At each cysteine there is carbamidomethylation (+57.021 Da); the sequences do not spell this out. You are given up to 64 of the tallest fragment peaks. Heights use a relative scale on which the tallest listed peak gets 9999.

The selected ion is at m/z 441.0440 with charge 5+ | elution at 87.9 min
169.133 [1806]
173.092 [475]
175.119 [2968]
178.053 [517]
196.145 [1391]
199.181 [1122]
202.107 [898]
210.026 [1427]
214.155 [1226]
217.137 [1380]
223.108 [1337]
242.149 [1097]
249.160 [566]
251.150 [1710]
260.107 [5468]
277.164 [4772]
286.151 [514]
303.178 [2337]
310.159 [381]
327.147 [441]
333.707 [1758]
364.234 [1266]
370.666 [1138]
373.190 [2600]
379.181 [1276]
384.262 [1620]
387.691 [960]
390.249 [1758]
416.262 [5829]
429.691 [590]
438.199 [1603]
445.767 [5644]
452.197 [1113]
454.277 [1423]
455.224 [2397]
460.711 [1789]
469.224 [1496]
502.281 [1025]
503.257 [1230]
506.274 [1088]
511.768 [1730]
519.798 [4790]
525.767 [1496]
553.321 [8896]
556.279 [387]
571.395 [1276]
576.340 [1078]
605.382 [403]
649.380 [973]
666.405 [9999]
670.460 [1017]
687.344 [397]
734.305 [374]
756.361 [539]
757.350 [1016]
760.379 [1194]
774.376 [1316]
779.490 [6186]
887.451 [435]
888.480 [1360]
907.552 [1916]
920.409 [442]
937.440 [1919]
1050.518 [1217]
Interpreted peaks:
m/z 175.119: y1 +R
m/z 303.178: y2 +Q
m/z 416.262: y3 +L
m/z 553.321: y4 +H
m/z 277.164: y4²⁺
m/z 666.405: y5 +L
m/z 333.707: y5²⁺
m/z 779.490: y6 +I
m/z 390.249: y6²⁺
m/z 907.552: y7 +Q
m/z 454.277: y7²⁺
m/z 519.798: y8²⁺ +M
m/z 576.340: y9²⁺ +I
m/z 687.344: b6
m/z 774.376: b7 +S
m/z 387.691: b7²⁺
m/z 937.440: b8 +Y
m/z 469.224: b8²⁺
m/z 1050.518: b9 +L
m/z 525.767: b9²⁺
m/z 286.151: y2-NH3
m/z 649.380: y5-NH3
m/z 445.767: y7-NH3²⁺
m/z 556.279: b5-NH3
m/z 756.361: b7-H2O
m/z 757.350: b7-NH3
m/z 379.181: b7-NH3²⁺
m/z 920.409: b8-NH3
m/z 460.711: b8-NH3²⁺
m/z 214.155: QI-CO internal
m/z 242.149: QI internal
m/z 251.150: LH internal
m/z 260.107: MQ internal
m/z 364.234: ILH internal
m/z 373.190: IMQ internal
Plausible peptides:
- KKDSNNSYLIMQILHLQR | 0.99
Formula: C96H161N29O28S
Error: +2.2 ppm
Backbone bonds with an ion: 12 of 17
Protein: Leucine-rich repeat-containing protein DDB_G0290503 isoform X1 (LOC106569441, A0ABM3CUI0)
Location: 699-716
Taxon: Salmo salar
Measured neutral mass: 2200.184 Da
Order not shown by the fragments: K1-N6

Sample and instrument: Organism: Salmo salar. Conditions of this sample: material: blood plasma. enzyme=trypsin. The peptides were measured on Q Exactive.